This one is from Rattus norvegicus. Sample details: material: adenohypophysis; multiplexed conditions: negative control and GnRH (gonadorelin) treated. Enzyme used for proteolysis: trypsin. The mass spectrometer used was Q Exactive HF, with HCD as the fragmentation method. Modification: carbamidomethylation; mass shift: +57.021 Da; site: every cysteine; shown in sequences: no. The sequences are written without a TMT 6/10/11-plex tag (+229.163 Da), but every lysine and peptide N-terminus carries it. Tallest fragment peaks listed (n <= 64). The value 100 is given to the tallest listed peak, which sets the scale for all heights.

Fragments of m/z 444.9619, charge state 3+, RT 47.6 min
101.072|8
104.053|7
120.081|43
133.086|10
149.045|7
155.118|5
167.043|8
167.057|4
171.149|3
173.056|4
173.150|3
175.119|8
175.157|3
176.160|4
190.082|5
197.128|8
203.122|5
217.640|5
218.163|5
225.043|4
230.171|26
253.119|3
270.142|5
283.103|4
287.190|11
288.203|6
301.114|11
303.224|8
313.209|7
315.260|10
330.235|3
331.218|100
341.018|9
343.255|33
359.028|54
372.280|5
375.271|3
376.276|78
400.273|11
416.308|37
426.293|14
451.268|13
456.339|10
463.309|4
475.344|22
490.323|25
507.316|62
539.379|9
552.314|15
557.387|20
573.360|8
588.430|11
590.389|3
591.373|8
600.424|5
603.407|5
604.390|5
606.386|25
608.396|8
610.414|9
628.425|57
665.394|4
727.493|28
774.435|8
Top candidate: LITAVVMK [99%]
Mods: only the fixed ones
Calculated mass: 1331.8616 Da
Bonds covered: 7 of 7
Protein match: Protein transport protein Sec31A (Sec31a, Q9Z2Q1)
Taxon: Rattus norvegicus
Neutral mass: 1331.864 Da
Order not shown by the fragments: none
Identified fragments: 376.276 -> y1, 507.316 -> y2, 606.386 -> y3, 343.255 -> b1, 456.339 -> b2, 557.387 -> b3, 628.425 -> b4, 727.493 -> b5, 539.379 -> b3-H2O, 610.414 -> b4-H2O, 315.260 -> a1, 104.053 -> immonium M, 230.171 -> tag ion